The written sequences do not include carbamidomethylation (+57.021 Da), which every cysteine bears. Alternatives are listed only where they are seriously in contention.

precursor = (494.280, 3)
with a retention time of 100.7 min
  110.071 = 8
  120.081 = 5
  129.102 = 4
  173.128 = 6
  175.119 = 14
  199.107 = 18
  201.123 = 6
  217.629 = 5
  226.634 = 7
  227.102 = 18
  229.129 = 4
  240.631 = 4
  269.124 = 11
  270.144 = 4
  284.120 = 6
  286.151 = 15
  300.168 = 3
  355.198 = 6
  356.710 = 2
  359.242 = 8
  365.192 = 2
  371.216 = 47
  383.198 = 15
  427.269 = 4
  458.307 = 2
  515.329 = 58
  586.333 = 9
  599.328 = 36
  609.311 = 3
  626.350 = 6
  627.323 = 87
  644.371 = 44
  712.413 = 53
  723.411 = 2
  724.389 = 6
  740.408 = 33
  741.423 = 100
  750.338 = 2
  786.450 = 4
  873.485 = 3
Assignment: ERPPFIPEGVIAR
Assignment confidence: 99%
Alternatives: none
Mods: none
Molecular formula: C68H109N19O18
Theoretical neutral mass: 1479.8198 Da
Share of listed intensity explained: 84%
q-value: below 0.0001
Neutral mass: 1479.818 Da
Peak assignments:
  110.071 = 8 = unassigned
  120.081 = 5 = F immonium
  129.102 = 4 = unassigned
  173.128 = 6 = unassigned
  175.119 = 14 = y1
  199.107 = 18 = PE-CO internal
  201.123 = 6 = unassigned
  217.629 = 5 = unassigned
  226.634 = 7 = unassigned
  227.102 = 18 = PE internal
  229.129 = 4 = y2-NH3
  240.631 = 4 = b4^2
  269.124 = 11 = b2-NH3
  270.144 = 4 = unassigned
  284.120 = 6 = unassigned
  286.151 = 15 = b2
  300.168 = 3 = unassigned
  355.198 = 6 = unassigned
  356.710 = 2 = unassigned
  359.242 = 8 = y3
  365.192 = 2 = b3-H2O
  371.216 = 47 = y7^2
  383.198 = 15 = unassigned
  427.269 = 4 = unassigned
  458.307 = 2 = y4
  515.329 = 58 = y5
  586.333 = 9 = unassigned
  599.328 = 36 = a5
  609.311 = 3 = b5-H2O
  626.350 = 6 = unassigned
  627.323 = 87 = b5
  644.371 = 44 = y6
  712.413 = 53 = a6
  723.411 = 2 = y7-H2O
  724.389 = 6 = unassigned
  740.408 = 33 = b6
  741.423 = 100 = y7
  750.338 = 2 = unassigned
  786.450 = 4 = unassigned
  873.485 = 3 = unassigned

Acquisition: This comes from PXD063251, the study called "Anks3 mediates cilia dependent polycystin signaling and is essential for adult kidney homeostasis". Derived from Mus musculus. Recorded for this sample: strain: Pkd1 flox/flox; Pax8rtTA; TetOCre; material: primary kidney cell culture; extract: anti-Anks3 immunoprecipitate, 75 kDa gel band. The protease used was trypsin. The instrument used was Q Exactive Plus.